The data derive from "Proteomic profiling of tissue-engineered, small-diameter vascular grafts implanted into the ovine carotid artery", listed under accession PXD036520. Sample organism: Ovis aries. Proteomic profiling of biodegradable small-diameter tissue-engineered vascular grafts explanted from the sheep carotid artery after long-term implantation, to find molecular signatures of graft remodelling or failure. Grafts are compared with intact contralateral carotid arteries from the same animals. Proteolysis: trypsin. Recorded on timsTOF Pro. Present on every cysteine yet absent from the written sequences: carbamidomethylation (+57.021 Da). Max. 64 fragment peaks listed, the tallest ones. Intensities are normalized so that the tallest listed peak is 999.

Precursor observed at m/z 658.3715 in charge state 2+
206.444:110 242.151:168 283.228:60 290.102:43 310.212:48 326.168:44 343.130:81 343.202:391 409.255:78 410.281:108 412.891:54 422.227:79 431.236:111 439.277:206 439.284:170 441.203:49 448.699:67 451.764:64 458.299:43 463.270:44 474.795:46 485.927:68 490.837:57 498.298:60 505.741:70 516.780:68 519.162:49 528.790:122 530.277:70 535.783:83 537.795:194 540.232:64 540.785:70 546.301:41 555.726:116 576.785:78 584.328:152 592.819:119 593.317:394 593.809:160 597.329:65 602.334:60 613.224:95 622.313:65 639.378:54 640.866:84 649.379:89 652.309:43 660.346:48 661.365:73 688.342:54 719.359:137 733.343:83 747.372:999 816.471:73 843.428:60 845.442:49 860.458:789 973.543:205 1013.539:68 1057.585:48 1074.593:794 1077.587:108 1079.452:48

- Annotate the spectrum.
  546.301 y4, 660.346 y5 +N, 747.372 y6 +S, 860.458 y7 +L, 973.543 y8 +I, 1074.593 y9 +T, 537.795 y9++, 242.151 b2 +LQ, 343.202 b3 +T, 1013.539 b9, 843.428 y7-NH3, 422.227 y7-NH3++, 528.790 y9-H2O++, 592.819 y10-H2O++, 593.317 y10-NH3++, 326.168 b3-NH3, 639.378 b6-NH3

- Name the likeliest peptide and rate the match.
  LQTILSNNEKR - 0.99

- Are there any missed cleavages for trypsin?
  Cleavage was missed after K10, for a total of 1.

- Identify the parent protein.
  Ganglioside GM2 activator (GM2A, A0AC11DIQ8), residues 170 to 180 (other genes whose proteins hold it: 1).

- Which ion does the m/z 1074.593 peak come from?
  At m/z 1074.593 the ion is y9, which denotes the last 9 residues (TILSNNEKR), charge 1+.